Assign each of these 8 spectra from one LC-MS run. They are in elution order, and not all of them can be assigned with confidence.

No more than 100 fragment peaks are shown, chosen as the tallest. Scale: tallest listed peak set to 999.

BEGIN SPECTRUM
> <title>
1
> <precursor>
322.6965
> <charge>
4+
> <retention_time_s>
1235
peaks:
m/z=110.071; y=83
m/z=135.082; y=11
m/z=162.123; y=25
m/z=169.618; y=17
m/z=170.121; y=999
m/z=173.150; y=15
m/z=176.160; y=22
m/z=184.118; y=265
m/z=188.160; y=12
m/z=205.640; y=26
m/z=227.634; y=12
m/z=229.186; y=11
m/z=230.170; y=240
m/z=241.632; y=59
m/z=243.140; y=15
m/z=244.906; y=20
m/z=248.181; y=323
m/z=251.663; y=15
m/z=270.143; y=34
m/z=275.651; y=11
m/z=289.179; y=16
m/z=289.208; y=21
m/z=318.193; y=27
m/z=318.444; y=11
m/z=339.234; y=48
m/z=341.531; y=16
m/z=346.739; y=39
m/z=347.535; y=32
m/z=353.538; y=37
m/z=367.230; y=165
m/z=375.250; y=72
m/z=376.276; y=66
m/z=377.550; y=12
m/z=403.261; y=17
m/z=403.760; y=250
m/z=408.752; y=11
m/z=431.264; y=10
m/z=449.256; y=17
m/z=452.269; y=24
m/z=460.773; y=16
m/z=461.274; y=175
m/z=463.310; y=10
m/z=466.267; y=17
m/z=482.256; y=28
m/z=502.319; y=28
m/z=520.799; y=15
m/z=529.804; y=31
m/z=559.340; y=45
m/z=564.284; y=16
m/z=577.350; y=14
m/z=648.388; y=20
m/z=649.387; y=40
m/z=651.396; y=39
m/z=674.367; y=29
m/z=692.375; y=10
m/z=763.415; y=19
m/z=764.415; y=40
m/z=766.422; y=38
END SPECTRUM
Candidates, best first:
1. [+229.1629]-HMLIGMK[+229.1629] - high
Marked peaks: 110.071 is immonium H | 184.118 is b1++ | 230.170 is intact tag | 318.193 is precursor-H2O++++ | 318.444 is precursor-NH3++++ | 339.234 is a1 | 367.230 is b1 | 376.276 is y1 | 461.274 is y6++

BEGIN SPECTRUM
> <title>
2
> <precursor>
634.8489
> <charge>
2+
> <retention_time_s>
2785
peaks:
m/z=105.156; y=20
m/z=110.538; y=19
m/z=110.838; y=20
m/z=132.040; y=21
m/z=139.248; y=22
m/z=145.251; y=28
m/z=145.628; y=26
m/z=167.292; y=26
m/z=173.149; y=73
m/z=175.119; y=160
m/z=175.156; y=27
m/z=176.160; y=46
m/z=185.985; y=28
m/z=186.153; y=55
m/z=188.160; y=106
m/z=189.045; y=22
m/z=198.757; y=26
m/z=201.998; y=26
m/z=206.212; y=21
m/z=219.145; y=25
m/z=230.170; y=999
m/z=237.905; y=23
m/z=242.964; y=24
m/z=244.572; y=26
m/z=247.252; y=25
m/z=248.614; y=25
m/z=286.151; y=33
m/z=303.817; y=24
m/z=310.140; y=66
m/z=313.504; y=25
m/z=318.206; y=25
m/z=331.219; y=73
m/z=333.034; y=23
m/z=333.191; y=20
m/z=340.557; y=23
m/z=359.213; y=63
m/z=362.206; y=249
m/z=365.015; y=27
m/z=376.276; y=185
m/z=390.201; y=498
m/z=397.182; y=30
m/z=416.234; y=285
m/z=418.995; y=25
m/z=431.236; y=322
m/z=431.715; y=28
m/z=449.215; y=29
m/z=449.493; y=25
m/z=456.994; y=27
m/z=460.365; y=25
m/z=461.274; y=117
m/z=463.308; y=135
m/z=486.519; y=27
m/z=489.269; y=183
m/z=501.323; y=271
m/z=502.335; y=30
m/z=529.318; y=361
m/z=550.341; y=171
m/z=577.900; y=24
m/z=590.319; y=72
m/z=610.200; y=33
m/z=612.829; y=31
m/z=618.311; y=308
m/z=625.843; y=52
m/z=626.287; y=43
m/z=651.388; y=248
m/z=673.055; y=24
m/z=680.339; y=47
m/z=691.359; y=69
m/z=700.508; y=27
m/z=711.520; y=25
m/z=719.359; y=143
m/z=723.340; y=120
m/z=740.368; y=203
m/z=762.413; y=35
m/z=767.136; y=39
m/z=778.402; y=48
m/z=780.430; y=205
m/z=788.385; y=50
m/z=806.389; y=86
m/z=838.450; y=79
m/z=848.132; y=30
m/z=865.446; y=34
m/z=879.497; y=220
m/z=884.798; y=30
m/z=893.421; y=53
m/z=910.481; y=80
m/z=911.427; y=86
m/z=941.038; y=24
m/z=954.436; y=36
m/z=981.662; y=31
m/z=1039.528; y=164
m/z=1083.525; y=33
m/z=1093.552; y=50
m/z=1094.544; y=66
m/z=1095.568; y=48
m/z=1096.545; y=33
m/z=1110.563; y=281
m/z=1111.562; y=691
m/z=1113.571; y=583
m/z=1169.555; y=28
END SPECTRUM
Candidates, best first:
1. [+229.1629]-C[+57.0215]VETSSK[+229.1629] - very high
Marked peaks: 230.170 is intact tag | 362.206 is a1 | 376.276 is y1 | 390.201 is b1 | 461.274 is a2 | 463.308 is y2 | 489.269 is b2 | 550.341 is y3 | 590.319 is a3 | 618.311 is b3 | 625.843 is precursor-H2O++ | 651.388 is y4 | 691.359 is a4 | 719.359 is b4 | 762.413 is y5-H2O | 778.402 is a5 | 780.430 is y5 | 788.385 is b5-H2O | 806.389 is b5 | 879.497 is y6 | 893.421 is b6
Another precursor seems to contribute: [+229.1629]-EGIPPDQQR/2 at m/z 634.84, with 175.119 is y1 | 416.234 is b2 | 431.236 is y3 | 529.318 is b3 | 740.368 is y6 | 838.450 is b6 | 910.481 is y8

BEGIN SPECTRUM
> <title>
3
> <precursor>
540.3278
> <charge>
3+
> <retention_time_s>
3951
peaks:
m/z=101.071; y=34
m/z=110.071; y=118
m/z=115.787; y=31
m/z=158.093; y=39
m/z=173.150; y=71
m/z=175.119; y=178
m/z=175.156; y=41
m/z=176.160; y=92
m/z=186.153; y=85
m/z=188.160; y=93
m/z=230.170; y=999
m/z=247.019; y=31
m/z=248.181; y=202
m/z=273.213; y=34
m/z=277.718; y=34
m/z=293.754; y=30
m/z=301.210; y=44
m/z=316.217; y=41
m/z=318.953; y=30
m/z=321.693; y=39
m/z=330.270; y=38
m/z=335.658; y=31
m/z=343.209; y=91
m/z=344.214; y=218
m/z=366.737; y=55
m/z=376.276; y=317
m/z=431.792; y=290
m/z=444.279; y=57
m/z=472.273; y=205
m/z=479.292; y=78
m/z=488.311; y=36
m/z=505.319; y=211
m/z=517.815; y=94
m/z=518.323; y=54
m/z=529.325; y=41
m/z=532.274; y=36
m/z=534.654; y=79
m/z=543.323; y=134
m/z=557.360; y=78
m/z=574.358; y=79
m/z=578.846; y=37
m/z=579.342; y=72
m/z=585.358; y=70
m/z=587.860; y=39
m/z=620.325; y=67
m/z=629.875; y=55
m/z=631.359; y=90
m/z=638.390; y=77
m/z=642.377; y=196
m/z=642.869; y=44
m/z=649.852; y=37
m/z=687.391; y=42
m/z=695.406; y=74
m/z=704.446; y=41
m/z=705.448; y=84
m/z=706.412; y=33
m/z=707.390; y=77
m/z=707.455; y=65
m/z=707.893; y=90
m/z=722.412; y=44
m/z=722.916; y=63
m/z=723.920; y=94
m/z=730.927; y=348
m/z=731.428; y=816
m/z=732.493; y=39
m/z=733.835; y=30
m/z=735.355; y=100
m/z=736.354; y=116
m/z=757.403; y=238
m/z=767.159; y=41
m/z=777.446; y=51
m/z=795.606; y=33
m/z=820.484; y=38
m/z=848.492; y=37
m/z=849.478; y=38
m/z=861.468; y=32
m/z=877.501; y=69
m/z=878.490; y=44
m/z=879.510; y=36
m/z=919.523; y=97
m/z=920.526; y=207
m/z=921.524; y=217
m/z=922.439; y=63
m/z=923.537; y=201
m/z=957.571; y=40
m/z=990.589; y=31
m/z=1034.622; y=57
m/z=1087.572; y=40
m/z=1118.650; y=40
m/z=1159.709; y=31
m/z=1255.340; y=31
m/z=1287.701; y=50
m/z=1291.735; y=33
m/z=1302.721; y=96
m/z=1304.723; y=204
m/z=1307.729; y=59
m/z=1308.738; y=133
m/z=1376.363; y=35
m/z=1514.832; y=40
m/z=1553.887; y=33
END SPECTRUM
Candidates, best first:
1. [+229.1629]-NQIGDK[+229.1629]EK[+229.1629] - high
Marked peaks: 101.071 is immonium Q | 230.170 is intact tag | 316.217 is a1 | 344.214 is b1 | 376.276 is y1 | 431.792 is y3++ | 444.279 is a2 | 472.273 is b2 | 505.319 is y2 | 517.815 is y5++ | 518.323 is y5++ iso1 | 534.654 is precursor-NH3+++ | 557.360 is a3 | 574.358 is y6++ | 585.358 is b3 | 629.875 is y7-NH3++ | 638.390 is y7++ | 642.377 is b4 | 757.403 is b5 | 1034.622 is y5

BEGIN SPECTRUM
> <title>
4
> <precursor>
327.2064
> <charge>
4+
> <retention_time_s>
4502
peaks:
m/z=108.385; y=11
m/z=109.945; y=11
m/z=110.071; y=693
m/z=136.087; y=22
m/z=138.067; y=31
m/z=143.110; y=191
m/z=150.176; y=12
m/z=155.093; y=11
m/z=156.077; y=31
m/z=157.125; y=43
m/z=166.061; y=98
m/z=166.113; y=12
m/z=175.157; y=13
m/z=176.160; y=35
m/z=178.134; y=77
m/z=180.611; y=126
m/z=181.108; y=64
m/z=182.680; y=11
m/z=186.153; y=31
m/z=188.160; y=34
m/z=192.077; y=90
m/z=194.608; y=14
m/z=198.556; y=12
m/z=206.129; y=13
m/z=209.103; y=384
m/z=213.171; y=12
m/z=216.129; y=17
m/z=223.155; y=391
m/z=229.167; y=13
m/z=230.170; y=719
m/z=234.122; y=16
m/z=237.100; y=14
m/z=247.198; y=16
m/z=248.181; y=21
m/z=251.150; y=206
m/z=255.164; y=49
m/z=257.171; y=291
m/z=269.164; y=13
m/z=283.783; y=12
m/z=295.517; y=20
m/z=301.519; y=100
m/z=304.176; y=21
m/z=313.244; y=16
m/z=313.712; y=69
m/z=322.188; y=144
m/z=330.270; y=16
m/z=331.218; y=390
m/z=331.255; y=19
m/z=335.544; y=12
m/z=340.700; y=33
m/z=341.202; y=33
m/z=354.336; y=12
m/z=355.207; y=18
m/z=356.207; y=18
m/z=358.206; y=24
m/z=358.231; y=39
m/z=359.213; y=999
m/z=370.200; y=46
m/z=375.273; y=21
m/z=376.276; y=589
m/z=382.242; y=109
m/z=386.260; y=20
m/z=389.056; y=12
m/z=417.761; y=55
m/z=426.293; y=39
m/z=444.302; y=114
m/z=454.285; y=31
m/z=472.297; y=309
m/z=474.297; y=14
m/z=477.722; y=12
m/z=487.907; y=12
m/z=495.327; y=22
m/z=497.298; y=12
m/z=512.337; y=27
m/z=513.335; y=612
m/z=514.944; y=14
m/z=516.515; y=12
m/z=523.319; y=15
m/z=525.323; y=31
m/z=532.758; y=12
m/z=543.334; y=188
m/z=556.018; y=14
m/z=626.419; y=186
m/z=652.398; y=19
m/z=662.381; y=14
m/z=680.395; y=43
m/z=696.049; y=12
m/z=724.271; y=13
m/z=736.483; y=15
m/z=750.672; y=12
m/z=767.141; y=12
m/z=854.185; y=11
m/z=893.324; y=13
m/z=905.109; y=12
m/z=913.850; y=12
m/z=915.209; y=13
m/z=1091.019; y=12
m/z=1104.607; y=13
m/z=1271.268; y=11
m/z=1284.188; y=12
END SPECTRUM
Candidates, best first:
1. [+229.1629]-ELAHIHK[+229.1629] - very high
Marked peaks: 110.071 is immonium H | 181.108 is AH-CO internal | 209.103 is AH internal | 223.155 is HI-CO internal | 230.170 is intact tag | 251.150 is HI internal | 255.164 is y4+++ | 257.171 is y2++ | 313.712 is y3++ | 322.188 is LAH internal | 331.218 is a1 | 340.700 is b4++ | 359.213 is b1 | 376.276 is y1 | 382.242 is y4++ | 417.761 is y5++ | 444.302 is a2 | 454.285 is b2-H2O | 472.297 is b2 | 495.327 is y2-H2O | 513.335 is y2 | 525.323 is b3-H2O | 543.334 is b3 | 626.419 is y3 | 652.398 is a4 | 662.381 is b4-H2O | 680.395 is b4

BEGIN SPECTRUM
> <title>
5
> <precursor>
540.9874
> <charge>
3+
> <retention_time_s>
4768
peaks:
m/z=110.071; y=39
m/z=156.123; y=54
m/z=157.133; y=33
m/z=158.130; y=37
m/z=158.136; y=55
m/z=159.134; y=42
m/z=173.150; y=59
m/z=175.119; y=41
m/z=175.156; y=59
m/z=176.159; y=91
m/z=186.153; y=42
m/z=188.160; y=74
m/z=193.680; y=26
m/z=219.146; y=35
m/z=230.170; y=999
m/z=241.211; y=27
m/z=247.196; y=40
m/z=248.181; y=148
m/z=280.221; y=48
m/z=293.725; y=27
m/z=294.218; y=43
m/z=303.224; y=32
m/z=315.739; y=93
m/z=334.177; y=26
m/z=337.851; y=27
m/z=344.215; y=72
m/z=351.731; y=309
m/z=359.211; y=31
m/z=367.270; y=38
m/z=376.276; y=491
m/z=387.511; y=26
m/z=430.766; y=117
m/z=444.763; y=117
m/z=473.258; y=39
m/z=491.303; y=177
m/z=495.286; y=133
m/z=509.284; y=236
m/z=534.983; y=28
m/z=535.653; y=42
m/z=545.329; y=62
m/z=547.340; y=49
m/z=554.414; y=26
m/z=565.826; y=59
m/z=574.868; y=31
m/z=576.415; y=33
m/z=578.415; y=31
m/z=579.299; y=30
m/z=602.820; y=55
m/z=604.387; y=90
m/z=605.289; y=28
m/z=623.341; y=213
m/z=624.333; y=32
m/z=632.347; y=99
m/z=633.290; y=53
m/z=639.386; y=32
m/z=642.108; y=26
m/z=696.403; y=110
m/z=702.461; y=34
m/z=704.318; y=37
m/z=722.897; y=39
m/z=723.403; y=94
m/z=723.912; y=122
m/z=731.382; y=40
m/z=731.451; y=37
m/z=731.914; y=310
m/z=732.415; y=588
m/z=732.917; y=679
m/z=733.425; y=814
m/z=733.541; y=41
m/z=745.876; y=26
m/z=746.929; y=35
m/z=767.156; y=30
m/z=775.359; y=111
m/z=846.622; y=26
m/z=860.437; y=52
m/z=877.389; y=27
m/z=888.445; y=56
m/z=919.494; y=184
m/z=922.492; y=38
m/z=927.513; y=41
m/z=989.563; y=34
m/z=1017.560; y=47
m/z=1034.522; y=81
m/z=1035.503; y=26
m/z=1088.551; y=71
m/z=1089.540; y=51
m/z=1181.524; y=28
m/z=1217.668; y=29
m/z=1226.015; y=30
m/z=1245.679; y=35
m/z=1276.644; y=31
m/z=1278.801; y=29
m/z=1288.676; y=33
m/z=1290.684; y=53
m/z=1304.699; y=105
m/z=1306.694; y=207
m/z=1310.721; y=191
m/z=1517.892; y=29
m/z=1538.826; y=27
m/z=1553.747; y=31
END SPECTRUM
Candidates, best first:
1. [+229.1629]-NELFQRLDK[+229.1629] - high
2. [+229.1629]-K[+229.1629]DGEEIDK[+229.1629] - very low
Another sequence also explains some of the peaks.
Marked peaks for the first candidate: 230.170 is intact tag | 344.215 is b1 | 376.276 is y1 | 444.763 is y5++ | 473.258 is b2 | 491.303 is y2 | 509.284 is b6++ | 534.983 is precursor-H2O+++ | 565.826 is b7++ | 574.868 is y7++ | 604.387 is y3 | 623.341 is b8++ | 639.386 is y8++ | 733.425 is b4 | 989.563 is a6 | 1017.560 is b6 | 1217.668 is a8 | 1245.679 is b8

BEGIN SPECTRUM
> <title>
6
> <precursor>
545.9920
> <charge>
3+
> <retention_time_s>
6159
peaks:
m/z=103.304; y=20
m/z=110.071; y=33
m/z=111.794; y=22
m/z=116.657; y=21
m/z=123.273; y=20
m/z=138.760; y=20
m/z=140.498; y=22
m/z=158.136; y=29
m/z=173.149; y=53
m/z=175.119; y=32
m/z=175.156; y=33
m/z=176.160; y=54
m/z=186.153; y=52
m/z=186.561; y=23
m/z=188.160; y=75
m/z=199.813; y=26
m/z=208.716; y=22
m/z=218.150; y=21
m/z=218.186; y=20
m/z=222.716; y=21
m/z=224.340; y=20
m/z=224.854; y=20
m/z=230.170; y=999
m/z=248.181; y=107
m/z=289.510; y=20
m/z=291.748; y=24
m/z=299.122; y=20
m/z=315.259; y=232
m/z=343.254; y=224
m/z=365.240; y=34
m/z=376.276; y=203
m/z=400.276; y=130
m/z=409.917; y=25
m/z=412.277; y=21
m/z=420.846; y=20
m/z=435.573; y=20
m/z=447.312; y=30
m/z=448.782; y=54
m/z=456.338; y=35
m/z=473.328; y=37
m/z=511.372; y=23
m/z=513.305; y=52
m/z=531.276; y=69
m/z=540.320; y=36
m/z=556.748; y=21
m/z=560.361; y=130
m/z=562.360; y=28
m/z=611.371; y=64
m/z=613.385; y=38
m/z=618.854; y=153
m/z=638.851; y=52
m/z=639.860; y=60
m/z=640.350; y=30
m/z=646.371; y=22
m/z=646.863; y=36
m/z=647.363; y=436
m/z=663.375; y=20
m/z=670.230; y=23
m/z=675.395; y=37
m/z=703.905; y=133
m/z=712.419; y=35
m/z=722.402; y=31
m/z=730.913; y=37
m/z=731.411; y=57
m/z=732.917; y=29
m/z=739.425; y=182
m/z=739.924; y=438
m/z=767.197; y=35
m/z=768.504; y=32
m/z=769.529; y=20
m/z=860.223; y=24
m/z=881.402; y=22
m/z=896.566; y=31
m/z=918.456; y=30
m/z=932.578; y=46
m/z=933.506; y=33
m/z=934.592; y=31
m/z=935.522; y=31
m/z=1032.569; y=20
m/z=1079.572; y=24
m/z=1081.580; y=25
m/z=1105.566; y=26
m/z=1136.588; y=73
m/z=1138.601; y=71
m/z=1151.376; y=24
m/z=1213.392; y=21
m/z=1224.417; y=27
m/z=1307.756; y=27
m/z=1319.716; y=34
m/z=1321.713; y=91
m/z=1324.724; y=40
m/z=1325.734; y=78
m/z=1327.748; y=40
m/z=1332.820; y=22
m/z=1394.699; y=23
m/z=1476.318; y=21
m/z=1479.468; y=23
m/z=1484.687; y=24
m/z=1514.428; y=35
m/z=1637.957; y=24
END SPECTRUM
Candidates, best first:
1. [+229.1629]-LAAAPSRYRFVR - low
2. [+229.1629]-LLC[+57.0215]HRGRPLQR picked at isotope +1 - very low
Another sequence also explains some of the peaks.
Marked peaks for the first candidate: 175.119 is y1 | 230.170 is intact tag | 315.259 is a1 | 343.254 is b1 | 448.782 is b7++ | 540.320 is precursor-NH3+++ | 638.851 is y11-NH3++ | 647.363 is y11++ | 896.566 is b7

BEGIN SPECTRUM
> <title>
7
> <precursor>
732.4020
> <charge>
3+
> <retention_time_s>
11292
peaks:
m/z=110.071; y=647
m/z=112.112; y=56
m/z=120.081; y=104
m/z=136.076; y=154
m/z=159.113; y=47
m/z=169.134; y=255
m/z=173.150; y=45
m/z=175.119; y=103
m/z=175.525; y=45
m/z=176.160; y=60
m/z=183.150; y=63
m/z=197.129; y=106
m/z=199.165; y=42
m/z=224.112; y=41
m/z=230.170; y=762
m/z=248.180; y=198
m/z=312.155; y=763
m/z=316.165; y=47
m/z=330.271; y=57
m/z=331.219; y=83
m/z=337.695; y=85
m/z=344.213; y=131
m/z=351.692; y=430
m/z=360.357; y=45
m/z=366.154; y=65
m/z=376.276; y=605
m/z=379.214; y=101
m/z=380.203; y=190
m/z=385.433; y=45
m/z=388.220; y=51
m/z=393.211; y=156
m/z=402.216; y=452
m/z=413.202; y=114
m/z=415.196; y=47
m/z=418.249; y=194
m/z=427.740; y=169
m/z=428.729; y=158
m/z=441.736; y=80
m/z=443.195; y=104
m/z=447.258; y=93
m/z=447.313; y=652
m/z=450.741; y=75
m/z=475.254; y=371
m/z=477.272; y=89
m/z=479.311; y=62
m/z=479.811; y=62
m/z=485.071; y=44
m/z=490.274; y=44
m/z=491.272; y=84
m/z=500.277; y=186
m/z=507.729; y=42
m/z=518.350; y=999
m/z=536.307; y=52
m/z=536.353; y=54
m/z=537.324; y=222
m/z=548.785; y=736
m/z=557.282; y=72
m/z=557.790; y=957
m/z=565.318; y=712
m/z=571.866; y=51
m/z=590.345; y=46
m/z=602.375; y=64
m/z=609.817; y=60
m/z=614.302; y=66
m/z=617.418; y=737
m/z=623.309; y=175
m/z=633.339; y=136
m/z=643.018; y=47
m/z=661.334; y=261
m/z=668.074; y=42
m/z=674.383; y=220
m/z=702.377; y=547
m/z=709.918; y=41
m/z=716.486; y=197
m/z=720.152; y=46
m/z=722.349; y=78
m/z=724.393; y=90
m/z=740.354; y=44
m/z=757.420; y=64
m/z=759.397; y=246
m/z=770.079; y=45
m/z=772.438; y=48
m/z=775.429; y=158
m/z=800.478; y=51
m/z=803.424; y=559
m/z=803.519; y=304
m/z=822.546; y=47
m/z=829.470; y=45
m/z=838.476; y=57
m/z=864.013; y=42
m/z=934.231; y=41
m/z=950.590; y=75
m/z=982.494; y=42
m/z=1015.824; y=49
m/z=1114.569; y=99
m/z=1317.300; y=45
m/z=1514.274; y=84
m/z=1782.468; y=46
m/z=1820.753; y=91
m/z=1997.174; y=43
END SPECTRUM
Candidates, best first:
1. [+229.1629]-TSFHTPVDMFSVVAAK[+229.1629] - very high
Marked peaks: 110.071 is immonium H | 120.081 is immonium F | 169.134 is PV-CO internal | 197.129 is PV internal | 230.170 is intact tag | 312.155 is PVD internal | 331.219 is b1 | 351.692 is b4++ | 366.154 is MFS internal | 376.276 is y1 | 393.211 is b5-H2O++ | 402.216 is b5++ | 413.202 is TPVD internal | 418.249 is b2 | 441.736 is b6-H2O++ | 443.195 is PVDM internal | 447.313 is y2 | 450.741 is b6++ | 491.272 is b7-H2O++ | 500.277 is b7++ | 518.350 is y3 | 537.324 is a3 | 548.785 is b8-H2O++ | 557.790 is b8++ | 565.318 is b3 | 614.302 is b9-H2O++ | 617.418 is y4 | 623.309 is b9++ | 674.383 is a4 | 702.377 is b4 | 716.486 is y5 | 740.354 is b11++ | 775.429 is a5 | 803.424 is b5 | 803.519 is y6 | 950.590 is y7 | 1114.569 is b8

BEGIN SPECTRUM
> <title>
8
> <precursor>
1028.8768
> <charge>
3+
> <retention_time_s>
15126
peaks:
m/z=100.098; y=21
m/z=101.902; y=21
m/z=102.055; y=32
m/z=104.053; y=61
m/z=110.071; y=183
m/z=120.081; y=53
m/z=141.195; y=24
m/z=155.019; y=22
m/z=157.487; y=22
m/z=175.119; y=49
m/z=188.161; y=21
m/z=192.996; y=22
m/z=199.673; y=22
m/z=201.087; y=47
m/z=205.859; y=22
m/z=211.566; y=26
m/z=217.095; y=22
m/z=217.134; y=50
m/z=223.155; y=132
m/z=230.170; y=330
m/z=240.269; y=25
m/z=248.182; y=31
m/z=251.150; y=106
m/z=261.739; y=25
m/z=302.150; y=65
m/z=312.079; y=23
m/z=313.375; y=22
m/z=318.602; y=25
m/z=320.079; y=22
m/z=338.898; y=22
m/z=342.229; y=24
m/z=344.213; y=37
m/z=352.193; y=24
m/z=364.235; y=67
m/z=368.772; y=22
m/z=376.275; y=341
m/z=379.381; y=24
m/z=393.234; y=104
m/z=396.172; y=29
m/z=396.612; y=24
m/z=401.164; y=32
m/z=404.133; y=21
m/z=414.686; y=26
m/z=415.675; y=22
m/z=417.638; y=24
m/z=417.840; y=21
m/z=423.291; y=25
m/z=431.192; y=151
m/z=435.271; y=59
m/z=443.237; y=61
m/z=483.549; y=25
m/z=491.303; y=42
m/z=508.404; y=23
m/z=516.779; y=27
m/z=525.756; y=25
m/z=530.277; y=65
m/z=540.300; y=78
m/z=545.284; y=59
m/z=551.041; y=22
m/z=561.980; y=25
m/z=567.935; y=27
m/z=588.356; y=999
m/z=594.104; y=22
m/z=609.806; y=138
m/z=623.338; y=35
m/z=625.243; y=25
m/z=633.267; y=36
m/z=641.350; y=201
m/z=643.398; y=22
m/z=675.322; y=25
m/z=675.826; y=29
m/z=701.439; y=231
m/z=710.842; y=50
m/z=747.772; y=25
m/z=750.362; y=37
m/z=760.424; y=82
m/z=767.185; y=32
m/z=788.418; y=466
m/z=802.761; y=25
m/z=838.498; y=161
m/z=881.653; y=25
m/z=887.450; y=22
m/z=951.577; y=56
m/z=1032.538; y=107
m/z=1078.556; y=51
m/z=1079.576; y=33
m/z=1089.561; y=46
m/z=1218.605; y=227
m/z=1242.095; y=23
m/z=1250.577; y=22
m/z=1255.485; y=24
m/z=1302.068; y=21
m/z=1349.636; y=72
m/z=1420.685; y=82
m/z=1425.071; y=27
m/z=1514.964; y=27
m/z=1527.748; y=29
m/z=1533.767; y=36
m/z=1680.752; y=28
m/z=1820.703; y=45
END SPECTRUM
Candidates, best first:
1. [+229.1629]-YFTFPFGEMALSAEEALIHLPDK[+229.1629] - very high
Marked peaks: 102.055 is immonium E | 104.053 is immonium M | 110.071 is immonium H | 120.081 is immonium F | 201.087 is AE internal | 223.155 is IH-CO internal | 230.170 is intact tag | 251.150 is IH internal | 302.150 is PFG internal | 364.235 is LIH internal | 376.275 is y1 | 393.234 is b1 | 401.164 is AEEA internal | 431.192 is PFGE internal | 435.271 is ALIH internal | 491.303 is y2 | 540.300 is b2 | 588.356 is y3 | 623.338 is b3-H2O | 633.267 is PFGEMA internal | 641.350 is b3 | 701.439 is y4 | 760.424 is a4 | 788.418 is b4 | 838.498 is y5 | 951.577 is y6 | 1032.538 is b6 | 1089.561 is b7 | 1218.605 is b8 | 1349.636 is b9 | 1420.685 is b10 | 1533.767 is b11

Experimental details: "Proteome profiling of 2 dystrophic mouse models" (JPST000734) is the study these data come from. Organism(s): Mus musculus. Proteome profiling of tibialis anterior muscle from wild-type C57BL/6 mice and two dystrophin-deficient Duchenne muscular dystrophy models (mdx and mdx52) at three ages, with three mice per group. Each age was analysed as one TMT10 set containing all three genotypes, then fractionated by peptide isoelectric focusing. Experimental condition: strain: C57BL/6 background; material: tibialis anterior muscle; health: mixed: healthy and Duchenne muscular dystrophy models; time: 16 weeks of age; multiplexed genotypes: wild type, mdx, mdx52 (3 mice each). The proteins had been digested by trypsin. The peptide ions were fragmented by HCD; the mass spectrometer was Q Exactive.